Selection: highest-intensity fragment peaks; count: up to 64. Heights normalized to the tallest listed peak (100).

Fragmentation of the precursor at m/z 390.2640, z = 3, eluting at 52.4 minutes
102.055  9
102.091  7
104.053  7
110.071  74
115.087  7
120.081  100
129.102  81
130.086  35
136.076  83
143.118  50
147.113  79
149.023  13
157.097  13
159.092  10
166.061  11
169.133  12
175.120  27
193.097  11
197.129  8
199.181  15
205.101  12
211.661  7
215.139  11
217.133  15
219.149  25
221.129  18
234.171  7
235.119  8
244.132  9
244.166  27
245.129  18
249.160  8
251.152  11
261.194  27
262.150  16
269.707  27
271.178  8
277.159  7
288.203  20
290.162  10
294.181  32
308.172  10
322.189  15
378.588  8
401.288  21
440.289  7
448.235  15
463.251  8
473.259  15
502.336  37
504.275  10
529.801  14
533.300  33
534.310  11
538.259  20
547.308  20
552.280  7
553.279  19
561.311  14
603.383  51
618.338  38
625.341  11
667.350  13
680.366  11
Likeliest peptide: KKLPVTTLLR, very high
PTMs: none
Molecular formula: C54H101N15O13
Calculated monoisotopic mass: 1167.7703 Da
Cleavages seen: 7 of 9
Ions assigned: y1 175.120; y2 288.203; y3 401.288; y4 502.336; y5 603.383; b2++ 129.102; b4++ 234.171; y2-NH3 271.178

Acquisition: The digesting enzyme was trypsin. Note that the data were acquired on Orbitrap Exploris 480 with HCD fragmentation.